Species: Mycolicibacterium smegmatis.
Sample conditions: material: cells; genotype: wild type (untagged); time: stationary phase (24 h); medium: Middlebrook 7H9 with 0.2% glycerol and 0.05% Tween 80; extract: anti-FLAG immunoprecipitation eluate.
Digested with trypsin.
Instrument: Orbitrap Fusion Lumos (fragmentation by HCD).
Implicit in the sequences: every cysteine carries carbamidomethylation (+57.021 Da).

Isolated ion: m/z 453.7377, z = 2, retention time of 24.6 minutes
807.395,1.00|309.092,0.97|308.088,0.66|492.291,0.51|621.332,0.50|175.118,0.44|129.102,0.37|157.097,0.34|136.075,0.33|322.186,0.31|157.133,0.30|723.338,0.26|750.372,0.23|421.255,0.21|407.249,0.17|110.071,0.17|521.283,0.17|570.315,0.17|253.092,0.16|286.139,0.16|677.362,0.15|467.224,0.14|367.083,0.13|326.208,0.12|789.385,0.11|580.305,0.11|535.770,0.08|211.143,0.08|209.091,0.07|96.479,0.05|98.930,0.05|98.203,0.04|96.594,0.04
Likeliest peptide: VGEEAVFR
Confidence: near certain
Mods: none
Formula: C40H63N11O13
Monoisotopic mass: 905.4607 Da
Share of listed intensity explained: 49%
Cleavages seen: 7 of 7
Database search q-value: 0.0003
Observed mass: 905.461 Da
Peak labels: a2 (129.102), b2 (157.097), y1 (175.118), b3 (286.139), y2 (322.186), y3 (421.255), y4 (492.291), y5 (621.332), y6 (750.372), y7-H2O (789.385), y7 (807.395)
Probably co-isolated: LRHYLPIYER, 3+, precursor 453.92. Ions: b3 (407.249), y3 (467.224), b4 (570.315), y4 (580.305), y5 (677.362)